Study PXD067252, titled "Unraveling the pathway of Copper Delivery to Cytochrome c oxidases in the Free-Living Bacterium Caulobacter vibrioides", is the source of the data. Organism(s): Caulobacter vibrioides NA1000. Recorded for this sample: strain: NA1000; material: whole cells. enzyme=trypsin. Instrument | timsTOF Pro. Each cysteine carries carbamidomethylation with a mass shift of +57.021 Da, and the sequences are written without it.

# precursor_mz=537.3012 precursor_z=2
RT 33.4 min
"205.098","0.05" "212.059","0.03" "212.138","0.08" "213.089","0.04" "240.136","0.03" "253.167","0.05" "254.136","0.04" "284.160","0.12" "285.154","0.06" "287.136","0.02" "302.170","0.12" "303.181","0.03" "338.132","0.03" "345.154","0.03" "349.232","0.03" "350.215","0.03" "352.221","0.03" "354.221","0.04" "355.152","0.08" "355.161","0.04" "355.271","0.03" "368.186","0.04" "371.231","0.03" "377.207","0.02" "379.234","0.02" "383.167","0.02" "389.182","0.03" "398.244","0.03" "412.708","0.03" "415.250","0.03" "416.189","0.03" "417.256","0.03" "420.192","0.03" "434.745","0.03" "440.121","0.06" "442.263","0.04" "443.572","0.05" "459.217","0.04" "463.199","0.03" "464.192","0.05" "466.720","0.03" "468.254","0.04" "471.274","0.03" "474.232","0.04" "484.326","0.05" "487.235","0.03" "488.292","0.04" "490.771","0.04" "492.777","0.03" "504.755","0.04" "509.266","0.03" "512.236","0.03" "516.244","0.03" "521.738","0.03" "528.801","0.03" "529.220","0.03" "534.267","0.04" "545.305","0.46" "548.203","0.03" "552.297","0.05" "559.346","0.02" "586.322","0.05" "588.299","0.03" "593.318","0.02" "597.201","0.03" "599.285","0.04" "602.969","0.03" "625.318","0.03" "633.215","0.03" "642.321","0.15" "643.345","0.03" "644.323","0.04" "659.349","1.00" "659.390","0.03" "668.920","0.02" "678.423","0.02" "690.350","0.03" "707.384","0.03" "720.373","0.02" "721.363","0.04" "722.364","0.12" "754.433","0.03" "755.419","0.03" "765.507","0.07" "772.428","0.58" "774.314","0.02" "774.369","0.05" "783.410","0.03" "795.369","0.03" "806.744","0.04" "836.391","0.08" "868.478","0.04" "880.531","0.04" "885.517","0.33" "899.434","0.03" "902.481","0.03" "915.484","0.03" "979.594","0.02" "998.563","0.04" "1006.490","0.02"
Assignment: STLLNGLAER
Match confidence: very high, 99%
Modified residues: none
Formula: C45H80N14O16
Theoretical neutral mass: 1072.5877 Da
Mass error: +0.2 ppm
Backbone bonds with an ion: 5 of 9
Protein match: tRNA modification GTPase MnmE (mnmE, B8GW34)
Protein positions: 226-235
Precursor neutral mass: 1072.588 Da
Order not fixed by the main ion series: S1-T2, L7-R10
Peak labels: 488.292 [y4], 545.305 [y5], 659.349 [y6], 772.428 [y7], 885.517 [y8], 302.170 [b3], 415.250 [b4], 586.322 [b6], 287.136 [y2-NH3], 642.321 [y6-NH3], 754.433 [y7-H2O], 755.419 [y7-NH3], 868.478 [y8-NH3], 434.745 [y8-NH3++], 284.160 [b3-H2O], 285.154 [int. LNG]